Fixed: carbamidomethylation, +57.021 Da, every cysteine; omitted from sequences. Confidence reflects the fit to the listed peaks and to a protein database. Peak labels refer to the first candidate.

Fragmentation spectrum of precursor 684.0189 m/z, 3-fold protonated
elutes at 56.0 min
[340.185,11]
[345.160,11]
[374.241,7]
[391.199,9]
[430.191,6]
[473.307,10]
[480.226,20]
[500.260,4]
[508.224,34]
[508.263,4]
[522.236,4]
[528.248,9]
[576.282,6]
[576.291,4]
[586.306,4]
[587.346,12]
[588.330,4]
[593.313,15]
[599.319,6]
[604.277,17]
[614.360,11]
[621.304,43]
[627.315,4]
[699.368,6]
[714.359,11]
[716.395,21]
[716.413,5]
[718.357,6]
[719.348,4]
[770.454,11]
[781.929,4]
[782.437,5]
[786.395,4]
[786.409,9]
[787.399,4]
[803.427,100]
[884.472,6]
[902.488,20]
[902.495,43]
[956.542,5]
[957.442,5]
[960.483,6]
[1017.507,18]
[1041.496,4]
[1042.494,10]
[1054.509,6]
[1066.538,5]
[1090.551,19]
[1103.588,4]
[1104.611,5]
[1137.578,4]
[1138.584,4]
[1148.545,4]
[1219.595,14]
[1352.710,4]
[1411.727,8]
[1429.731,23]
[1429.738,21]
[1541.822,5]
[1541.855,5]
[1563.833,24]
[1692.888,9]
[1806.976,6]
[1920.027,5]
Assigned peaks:
| m/z | ion |
|---|---|
| 374.24 | y3 |
| 473.31 | y4 |
| 587.35 | y5 |
| 716.40 | y6 |
| 803.43 | y7 |
| 902.50 | y8 |
| 1090.55 | y10 |
| 1219.60 | y11 |
| 1429.74 | y13 |
| 345.16 | b3 |
| 508.22 | b4 |
| 621.30 | b5 |
| 718.36 | b6 |
| 960.48 | b8 |
| 1017.51 | b9 |
| 1148.55 | b10 |
| 699.37 | y6-NH3 |
| 786.40 | y7-NH3 |
| 884.47 | y8-H2O |
| 508.26 | y9-H2O++ |
| 1411.73 | y13-H2O |
| 604.28 | b5-NH3 |
| 480.23 | a4 |
| 593.31 | a5 |
| 340.19 | int PIE |
| 391.20 | int NYI |
| 430.19 | int VSQ(+0.98)N |
| 528.25 | int PIEGM |
| 627.32 | int PIEGMV |
| 787.40 | y7-NH3 isotope |
Hits:
1. MVNYIPIEGMVSQ(+0.98)NVLNK (55%)
2. MVNYIPIEGMVSQN(+0.98)VLNK (40%)
Too few site-determining ions to place the modification firmly.

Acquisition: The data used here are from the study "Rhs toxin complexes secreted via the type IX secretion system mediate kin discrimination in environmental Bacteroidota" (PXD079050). The specimen is from Chryseobacterium nematophagum. Protease used: trypsin. The mass spectrometer was timsTOF HT.